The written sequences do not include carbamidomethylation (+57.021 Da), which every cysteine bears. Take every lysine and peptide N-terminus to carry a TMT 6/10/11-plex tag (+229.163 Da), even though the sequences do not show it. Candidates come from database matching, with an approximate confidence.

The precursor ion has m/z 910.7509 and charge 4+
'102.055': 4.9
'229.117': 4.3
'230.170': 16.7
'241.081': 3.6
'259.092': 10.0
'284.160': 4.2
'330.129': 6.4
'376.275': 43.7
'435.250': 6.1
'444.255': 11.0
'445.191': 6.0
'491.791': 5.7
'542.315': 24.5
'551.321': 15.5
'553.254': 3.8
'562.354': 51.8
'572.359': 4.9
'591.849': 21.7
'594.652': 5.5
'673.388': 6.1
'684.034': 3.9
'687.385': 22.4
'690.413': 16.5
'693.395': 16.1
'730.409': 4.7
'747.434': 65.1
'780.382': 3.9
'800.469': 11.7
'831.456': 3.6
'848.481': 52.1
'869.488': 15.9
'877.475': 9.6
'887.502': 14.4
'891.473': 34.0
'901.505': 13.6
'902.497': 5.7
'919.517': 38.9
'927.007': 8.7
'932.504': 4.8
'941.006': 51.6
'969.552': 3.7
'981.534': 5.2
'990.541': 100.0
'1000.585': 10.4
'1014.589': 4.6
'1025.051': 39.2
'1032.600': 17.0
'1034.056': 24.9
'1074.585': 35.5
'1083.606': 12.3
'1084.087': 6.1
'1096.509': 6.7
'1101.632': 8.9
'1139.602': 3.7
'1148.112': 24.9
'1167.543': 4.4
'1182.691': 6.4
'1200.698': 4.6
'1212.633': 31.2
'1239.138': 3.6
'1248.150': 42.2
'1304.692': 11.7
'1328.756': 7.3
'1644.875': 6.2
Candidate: AGTLDLSLTVQGMQHVVSVEEALLATGQWK 0.99
Molecular formula: C156[13C]8H269N39[15N]2O49S
Error: -0.1 ppm
Matched intensity: 83%
Protein match: Thrombospondin 1 (THBS1, A0ABI7YQD1)
Position in protein: 125-154
Measured neutral mass: 3638.974 Da
Residues whose order the peaks leave open: A1-L4, G12-Q14, V19-E20
Ion assignments: imm. E 102.055, internal LD 229.117, intact tag 230.170, internal EE-H2O 241.081, internal EE 259.092, internal EEA 330.129, y1 376.275, internal SVEE 445.191, y2 562.354, b4 572.359, y10++ 673.388, b5 687.385, y3 690.413, y4-NH3 730.409, y4 747.434, b6 800.469, y5-NH3 831.456, y5 848.481, b7-H2O 869.488, b7 887.502, b15++ 891.473, y6-H2O 901.505, y6-NH3 902.497, y6 919.517, b16++ 941.006, b17-H2O++ 981.534, b17++ 990.541, b8 1000.585, y7-H2O 1014.589, b18-H2O++ 1025.051, y7 1032.600, b18++ 1034.056, b19-H2O++ 1074.585, b9 1101.632, b20-NH3++ 1139.602, b20++ 1148.112, b10-H2O 1182.691, b10 1200.698, b21++ 1212.633, b22-H2O++ 1239.138, b22++ 1248.150, b23++ 1304.692, b11 1328.756, b14 1644.875

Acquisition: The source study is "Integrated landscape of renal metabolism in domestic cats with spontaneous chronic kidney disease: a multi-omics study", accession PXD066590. The analysed material came from Felis catus. The enzyme used for digestion was trypsin. Acquisition was done on Orbitrap Fusion Lumos.